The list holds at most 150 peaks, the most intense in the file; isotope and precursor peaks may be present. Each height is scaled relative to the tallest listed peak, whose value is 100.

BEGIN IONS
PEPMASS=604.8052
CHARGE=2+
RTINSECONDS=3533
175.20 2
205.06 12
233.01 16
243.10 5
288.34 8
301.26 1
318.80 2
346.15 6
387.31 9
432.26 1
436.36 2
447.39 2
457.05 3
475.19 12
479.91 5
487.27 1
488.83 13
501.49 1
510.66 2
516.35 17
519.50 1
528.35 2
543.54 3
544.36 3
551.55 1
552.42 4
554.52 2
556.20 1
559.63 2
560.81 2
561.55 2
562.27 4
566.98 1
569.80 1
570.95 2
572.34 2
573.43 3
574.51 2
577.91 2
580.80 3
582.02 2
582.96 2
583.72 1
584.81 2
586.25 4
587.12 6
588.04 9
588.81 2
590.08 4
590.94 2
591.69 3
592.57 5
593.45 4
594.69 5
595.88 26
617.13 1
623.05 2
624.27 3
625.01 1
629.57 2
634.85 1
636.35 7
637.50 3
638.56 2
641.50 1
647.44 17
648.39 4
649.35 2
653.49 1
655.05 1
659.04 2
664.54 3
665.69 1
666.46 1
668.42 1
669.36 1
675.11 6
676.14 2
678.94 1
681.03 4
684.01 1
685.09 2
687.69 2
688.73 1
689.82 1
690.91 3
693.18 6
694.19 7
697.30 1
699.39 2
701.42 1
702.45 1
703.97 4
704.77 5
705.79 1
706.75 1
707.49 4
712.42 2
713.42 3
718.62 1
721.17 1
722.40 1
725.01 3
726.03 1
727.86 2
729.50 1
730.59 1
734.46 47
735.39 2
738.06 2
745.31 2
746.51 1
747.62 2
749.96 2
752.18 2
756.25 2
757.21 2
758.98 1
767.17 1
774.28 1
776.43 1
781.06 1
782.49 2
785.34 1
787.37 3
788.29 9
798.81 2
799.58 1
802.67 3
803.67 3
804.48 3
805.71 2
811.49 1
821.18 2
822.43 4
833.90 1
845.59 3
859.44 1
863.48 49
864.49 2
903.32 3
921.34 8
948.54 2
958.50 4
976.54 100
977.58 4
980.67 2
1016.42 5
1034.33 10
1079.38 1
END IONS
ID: TMLESMEVLR - 99%
PTMs: none | Molecular formula: C50H89N13O17S2 | Error: +1.5 ppm | Explained intensity: 58% | Cleavages seen: 8 of 9 | Residues whose order the peaks leave open: T1-M2
Fragment matches: 175.20 [y1]; 288.34 [y2]; 387.31 [y3]; 516.35 [y4]; 647.44 [y5]; 734.46 [y6]; 863.48 [y7]; 976.54 [y8]; 488.83 [y8++]; 233.01 [b2]; 346.15 [b3]; 475.19 [b4]; 562.27 [b5]; 693.18 [b6]; 822.43 [b7]; 921.34 [b8]; 1034.33 [b9]; 958.50 [y8-H2O]; 804.48 [b7-H2O]; 903.32 [b8-H2O]; 1016.42 [b9-H2O]; 205.06 [a2]; 595.88 [prec-H2O++]; 648.39 [y5 13C]; 735.39 [y6 13C]; 864.49 [y7 13C]; 977.58 [y8 13C]

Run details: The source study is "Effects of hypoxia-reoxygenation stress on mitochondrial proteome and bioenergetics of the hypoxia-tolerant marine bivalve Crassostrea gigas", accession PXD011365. Organism: Magallana gigas. Sample details: material: gill mitochondria. Protein cleavage by trypsin. The fragments were produced by CID. Fragment tolerance: 0.5 m/z.